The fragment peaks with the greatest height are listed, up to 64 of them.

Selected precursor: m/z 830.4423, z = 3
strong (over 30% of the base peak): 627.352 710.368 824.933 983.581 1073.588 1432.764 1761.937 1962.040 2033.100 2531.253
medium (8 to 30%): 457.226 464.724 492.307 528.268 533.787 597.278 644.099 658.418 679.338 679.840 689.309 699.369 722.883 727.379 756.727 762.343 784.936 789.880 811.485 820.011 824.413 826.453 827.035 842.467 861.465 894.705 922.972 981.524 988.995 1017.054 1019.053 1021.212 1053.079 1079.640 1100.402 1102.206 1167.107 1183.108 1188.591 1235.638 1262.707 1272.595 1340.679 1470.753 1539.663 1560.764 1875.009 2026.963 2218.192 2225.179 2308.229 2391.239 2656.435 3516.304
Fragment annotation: y11 1262.707, y13 1432.764, y15(2+) 824.933, y16 1761.937, y17 1875.009, y18 1962.040, y18(2+) 981.524, y19 2033.100, y19(2+) 1017.054, y20(2+) 1073.588, b4 457.226, b5 528.268, b6-H2O 597.278, b7-H2O 710.368
Candidates, best first:
1) DDLIASILSEVAPTPLDELRGHK | 90%
Modified residues: none; Chemical formula: C109H181N29O37; Calculated monoisotopic mass: 2488.3173 Da; Share of listed intensity explained: 37%; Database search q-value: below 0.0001; Organism: Homo sapiens; Residues the ladder does not order: D1-L3, S9-E10, V11-A12, P13-K23

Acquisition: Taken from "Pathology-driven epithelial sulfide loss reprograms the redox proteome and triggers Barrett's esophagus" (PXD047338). The sample is from Homo sapiens. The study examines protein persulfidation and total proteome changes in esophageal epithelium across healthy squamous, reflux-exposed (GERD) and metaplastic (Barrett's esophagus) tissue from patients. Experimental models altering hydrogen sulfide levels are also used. Recorded for this sample: material: esophageal biopsy. For digestion, trypsin was used. Instrument used: timsTOF Pro 2.